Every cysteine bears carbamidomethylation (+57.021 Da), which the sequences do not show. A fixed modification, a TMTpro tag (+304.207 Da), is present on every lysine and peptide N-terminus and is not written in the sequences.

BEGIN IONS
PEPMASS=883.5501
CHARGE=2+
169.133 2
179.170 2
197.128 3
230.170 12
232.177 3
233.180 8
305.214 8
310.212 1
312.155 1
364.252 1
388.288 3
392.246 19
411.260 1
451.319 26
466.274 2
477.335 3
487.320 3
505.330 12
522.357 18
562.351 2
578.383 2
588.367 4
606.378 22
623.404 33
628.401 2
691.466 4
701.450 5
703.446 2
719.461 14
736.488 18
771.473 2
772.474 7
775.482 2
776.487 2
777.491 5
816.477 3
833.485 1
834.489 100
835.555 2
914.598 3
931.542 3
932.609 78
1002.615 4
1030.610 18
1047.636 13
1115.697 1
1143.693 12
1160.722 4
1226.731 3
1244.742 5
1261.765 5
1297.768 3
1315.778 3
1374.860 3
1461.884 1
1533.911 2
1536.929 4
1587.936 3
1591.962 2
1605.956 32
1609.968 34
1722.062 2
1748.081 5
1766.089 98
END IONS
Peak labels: y1 +K at 451.319, y2 +A at 522.357, y3 +T at 623.404, y4 +I at 736.488, y5 +V at 835.555, y6 +P at 932.609, y7 +D at 1047.636, y8 +L at 1160.722, y9 +T at 1261.765, y10 +L at 1374.860, b1 +S at 392.246, b2 +L at 505.330, b3 +T at 606.378, b4 +L at 719.461, b5 +D at 834.489, b6 +P at 931.542, b7 +V at 1030.610, b8 +I at 1143.693, b9 +T at 1244.742, b10 +A at 1315.778, y6-H2O at 914.598, b2-H2O at 487.320, b3-H2O at 588.367, b4-H2O at 701.450, b5-H2O at 816.477, b9-H2O at 1226.731, b10-H2O at 1297.768, a1 at 364.252, a2 at 477.335, a3 at 578.383, a4 at 691.466, a7 at 1002.615, a8 at 1115.697, parent at 1766.089, PV-CO internal at 169.133, PV internal at 197.128, PVI internal at 310.212, DPV internal at 312.155, PVIT internal at 411.260, tag ion at 305.214
Call: SLTLDPVITAK
Chance of being right: 0.99
Other contenders: none
Mods: only the fixed ones
Chemical formula: C68[13C]14H142N14[15N]4O23
Precursor error: +0.6 ppm
Matched intensity: 80%
Species: Python bivittatus

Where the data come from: Taxon: Python bivittatus. Proteins were digested with trypsin. For these measurements the instrument was Q Exactive HF-X. Peaks come from MaxQuant's processed lists, in which most multiply charged fragments are given as 1+.